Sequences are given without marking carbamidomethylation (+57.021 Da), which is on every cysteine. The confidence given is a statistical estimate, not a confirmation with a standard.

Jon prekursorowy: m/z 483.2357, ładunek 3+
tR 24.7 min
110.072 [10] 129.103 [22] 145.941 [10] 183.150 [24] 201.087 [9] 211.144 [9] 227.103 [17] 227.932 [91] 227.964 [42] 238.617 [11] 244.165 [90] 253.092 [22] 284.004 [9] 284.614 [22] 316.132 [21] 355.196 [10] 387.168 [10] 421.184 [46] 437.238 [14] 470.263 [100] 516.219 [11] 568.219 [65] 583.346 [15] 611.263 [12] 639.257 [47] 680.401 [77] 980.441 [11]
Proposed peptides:
* DHPAM[Oxidation]AEPLPEPK (high, 99%)
Theoretical neutral mass: 1446.6813 Da; Error: +2.7 ppm; Share of listed intensity explained: 78%; Measured neutral mass: 1446.685 Da
Ions assigned: 110.072 (imm(H)), 129.103 (y1-H2O), 183.150 (PL-CO internal), 201.087 (AE internal), 211.144 (PL internal), 227.103 (EP internal), 244.165 (y2), 253.092 (b2), 284.614 (b5++), 316.132 (PAM[Oxidation] internal), 355.196 (y3-H2O), 387.168 (PAM[Oxidation]A internal), 421.184 (b4), 437.238 (EPLP internal), 470.263 (y4), 568.219 (b5), 583.346 (y5), 611.263 (a6), 639.257 (b6), 680.401 (y6)

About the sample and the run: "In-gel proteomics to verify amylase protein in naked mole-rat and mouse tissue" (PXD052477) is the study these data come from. The study's record names Mus musculus and Heterocephalus glaber. Sample details: extract: in-gel tryptic digest. Digest: trypsin. Spectra from Orbitrap Exploris 480, fragmentation method HCD.